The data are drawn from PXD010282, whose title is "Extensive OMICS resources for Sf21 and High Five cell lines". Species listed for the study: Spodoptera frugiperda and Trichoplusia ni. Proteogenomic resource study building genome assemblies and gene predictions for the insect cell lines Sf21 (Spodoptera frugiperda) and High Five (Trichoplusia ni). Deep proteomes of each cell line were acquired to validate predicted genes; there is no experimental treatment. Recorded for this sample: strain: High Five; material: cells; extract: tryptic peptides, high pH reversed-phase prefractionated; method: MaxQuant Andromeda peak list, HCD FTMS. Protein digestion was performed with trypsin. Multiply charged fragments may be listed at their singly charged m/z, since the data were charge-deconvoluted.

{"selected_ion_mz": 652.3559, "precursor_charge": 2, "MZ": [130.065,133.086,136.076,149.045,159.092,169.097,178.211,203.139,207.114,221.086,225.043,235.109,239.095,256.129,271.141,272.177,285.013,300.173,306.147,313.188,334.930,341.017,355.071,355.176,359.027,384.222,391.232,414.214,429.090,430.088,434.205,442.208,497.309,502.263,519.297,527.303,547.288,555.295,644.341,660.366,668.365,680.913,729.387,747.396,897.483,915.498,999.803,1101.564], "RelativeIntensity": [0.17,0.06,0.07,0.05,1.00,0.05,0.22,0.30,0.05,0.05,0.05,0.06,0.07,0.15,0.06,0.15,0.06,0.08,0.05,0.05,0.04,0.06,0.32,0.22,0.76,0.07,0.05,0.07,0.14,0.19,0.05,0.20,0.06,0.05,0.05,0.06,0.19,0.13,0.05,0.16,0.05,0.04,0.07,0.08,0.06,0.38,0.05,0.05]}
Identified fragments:
203.139,y2
644.341,y6
235.109,b2
306.147,b3
434.205,b4
547.288,b5
660.366,b6
747.396,b7
915.498,b9
1101.564,b10
729.387,b7-H2O
897.483,b9-H2O
207.114,a2
519.297,a5
169.097,int PA
256.129,int SPA
271.141,int AAQ
272.177,int WL-CO
300.173,int WL
313.188,int AQL
355.176,int PAW
384.222,int AAQL
442.208,int SPAW
136.076,Imm-Y
159.092,Imm-W
Sequence: YAAQLLSPAWLA
Est. probability: 0.99
Other possibilities: none
Modified residues: none; Molecular formula: C63H94N14O16; Monoisotopic mass: 1302.6972 Da; Precursor error: +0.0 ppm; Matched intensity: 57%; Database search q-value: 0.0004; Source protein: RuvB-like helicase (LOC113495045, A0A7E5VM91); Taxon: Trichoplusia ni; Cleavage: one end was not made by the enzyme